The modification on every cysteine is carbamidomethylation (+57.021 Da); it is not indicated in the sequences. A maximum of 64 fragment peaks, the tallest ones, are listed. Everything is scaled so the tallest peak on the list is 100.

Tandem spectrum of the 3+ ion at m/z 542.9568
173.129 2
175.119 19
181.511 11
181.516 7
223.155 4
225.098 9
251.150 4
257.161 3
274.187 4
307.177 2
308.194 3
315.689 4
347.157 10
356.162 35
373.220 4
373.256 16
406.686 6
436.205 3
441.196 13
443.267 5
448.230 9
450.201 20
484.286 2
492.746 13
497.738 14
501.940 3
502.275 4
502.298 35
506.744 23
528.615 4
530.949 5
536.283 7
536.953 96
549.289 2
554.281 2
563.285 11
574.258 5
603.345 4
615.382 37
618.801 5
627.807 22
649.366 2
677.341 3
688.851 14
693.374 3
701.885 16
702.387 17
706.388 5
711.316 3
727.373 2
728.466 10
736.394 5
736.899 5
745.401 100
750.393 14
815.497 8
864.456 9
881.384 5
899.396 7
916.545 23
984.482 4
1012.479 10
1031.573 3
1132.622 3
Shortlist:
1) HSNRTDTSLIEVVR	99%
Monoisotopic mass: 1625.8485 Da | Mass error: +0.0 ppm | Share of listed intensity explained: 80% | Bonds covered: 12 of 13 | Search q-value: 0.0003 | Source protein: Uncharacterized protein (CHLRE_11g467529v5, A0A2K3D767) | Species: Chlamydomonas reinhardtii | Order not shown by the fragments: N3-R4
Explained peaks: 175.12 = y1, 225.10 = b2, 257.16 = y2-NH3, 274.19 = y2, 308.19 = y5^2, 347.16 = b6-H2O^2, 356.16 = b6^2, 373.26 = y3, 406.69 = b7^2, 441.20 = b8-H2O^2, 450.20 = b8^2, 484.29 = y4-H2O, 497.74 = b9-H2O^2, 502.30 = y4, 506.74 = b9^2, 536.95 = prec-H2O^3, 554.28 = b10-H2O^2, 563.29 = b10^2, 615.38 = y5, 618.80 = b11-H2O^2, 627.81 = b11^2, 677.34 = b12^2, 693.37 = y12-NH3^2, 701.89 = y12^2, 702.39 = y12^2 13C, 711.32 = b6, 728.47 = y6, 736.39 = y13-H2O^2, 736.90 = y13-H2O^2 13C, 745.40 = y13^2, 815.50 = y7, 881.38 = b8-H2O, 899.40 = b8, 916.55 = y8, 984.48 = a9, 1012.48 = b9, 1031.57 = y9, 1132.62 = y10

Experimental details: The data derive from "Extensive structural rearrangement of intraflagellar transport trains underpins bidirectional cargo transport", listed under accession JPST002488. The sample was obtained from Chlamydomonas reinhardtii. Digested with trypsin. Instrument for these spectra: Orbitrap Eclipse.